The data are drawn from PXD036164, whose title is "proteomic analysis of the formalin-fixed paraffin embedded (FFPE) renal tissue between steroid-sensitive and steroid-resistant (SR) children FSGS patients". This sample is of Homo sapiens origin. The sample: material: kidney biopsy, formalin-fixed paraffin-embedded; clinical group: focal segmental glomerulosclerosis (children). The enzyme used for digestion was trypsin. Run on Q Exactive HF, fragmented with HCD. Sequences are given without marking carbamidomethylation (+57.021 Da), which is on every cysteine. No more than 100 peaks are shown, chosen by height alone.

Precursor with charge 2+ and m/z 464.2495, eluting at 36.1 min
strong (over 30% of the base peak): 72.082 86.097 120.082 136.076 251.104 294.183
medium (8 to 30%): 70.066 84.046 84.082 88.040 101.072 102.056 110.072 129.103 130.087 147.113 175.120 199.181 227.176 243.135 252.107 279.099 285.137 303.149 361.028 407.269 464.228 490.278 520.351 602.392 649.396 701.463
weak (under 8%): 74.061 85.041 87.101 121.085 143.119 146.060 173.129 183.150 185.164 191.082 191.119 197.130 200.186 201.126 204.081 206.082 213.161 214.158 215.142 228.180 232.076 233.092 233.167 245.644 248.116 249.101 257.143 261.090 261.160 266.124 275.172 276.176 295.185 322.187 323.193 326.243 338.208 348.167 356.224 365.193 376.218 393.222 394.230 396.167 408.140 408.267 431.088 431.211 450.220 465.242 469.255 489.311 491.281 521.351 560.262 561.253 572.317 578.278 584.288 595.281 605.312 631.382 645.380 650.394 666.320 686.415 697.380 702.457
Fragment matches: y1 at 147.113; y2 at 294.183; y3 at 407.269; y4 at 520.351; y5 at 649.396; b2 at 279.099; b3 at 408.140; y1-H2O at 129.103; y1-NH3 at 130.087; y5-H2O at 631.382; b2-H2O at 261.090; a1 at 88.040; a2 at 251.104; internal IL-CO at 199.181; internal EI-CO at 215.142; internal IL at 227.176; internal LF-CO at 233.167; internal EI at 243.135; internal LF at 261.160; immonium E-H2O at 84.046; immonium K-NH3 at 84.082; immonium L/I at 86.097; immonium E at 102.056; immonium F at 120.082; immonium Y at 136.076; immonium L/I M+1 at 87.101; immonium F M+1 at 121.085; internal IL-CO M+1 at 200.186; internal IL M+1 at 228.180; a2 M+1 at 252.107; y2 M+1 at 295.185; y4 M+1 at 521.351; y5 M+1 at 650.394
Possible peptides:
#1 DYEILFK | tentative